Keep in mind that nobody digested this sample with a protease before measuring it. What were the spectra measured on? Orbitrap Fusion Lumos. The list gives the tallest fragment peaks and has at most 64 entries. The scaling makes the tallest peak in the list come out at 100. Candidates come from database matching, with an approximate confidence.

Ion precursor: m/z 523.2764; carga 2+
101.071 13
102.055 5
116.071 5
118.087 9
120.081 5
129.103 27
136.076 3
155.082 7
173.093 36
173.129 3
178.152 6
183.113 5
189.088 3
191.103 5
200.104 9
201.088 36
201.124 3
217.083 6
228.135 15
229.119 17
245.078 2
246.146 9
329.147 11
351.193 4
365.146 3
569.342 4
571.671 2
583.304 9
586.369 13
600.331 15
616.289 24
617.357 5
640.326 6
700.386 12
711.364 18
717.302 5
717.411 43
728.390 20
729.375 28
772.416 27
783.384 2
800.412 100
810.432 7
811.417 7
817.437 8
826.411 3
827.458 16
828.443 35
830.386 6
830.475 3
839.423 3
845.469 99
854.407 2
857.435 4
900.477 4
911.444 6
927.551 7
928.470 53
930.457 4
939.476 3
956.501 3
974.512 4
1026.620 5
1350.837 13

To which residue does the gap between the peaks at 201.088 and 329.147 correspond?
Gap 128.059: glutamine (Q), residue mass 128.059.

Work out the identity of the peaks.
118.09 (y1 +V) | 246.15 (y2 +Q) | 586.37 (y5 +RLA) | 717.41 (y6 +M) | 845.47 (y7 +Q) | 974.51 (y8 +E) | 201.09 (b2 +AE) | 329.15 (b3 +Q) | 616.29 (b5 +MR) | 729.38 (b6 +L) | 800.41 (b7 +A) | 928.47 (b8 +Q) | 228.14 (y2-H2O) | 229.12 (y2-NH3) | 569.34 (y5-NH3) | 700.39 (y6-NH3) | 828.44 (y7-NH3) | 956.50 (y8-H2O) | 711.36 (b6-H2O) | 783.38 (b7-NH3) | 911.44 (b8-NH3) | 173.09 (a2) | 772.42 (a7) | 900.48 (a8) | 200.10 (int(AQ)) | 101.07 (Imm-Q) | 102.06 (Imm-E)

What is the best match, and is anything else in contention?
AEQMRLAQV (99%)

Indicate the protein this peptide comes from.
Ubiquitin-associated protein 2 (UBAP2, Q5T6F2), residues 36 to 44.

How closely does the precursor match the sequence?
By calculation the m/z is 523.2766, which means an error of -0.4 ppm.

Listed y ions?
y1, y2, y5, y6, y7 and y8.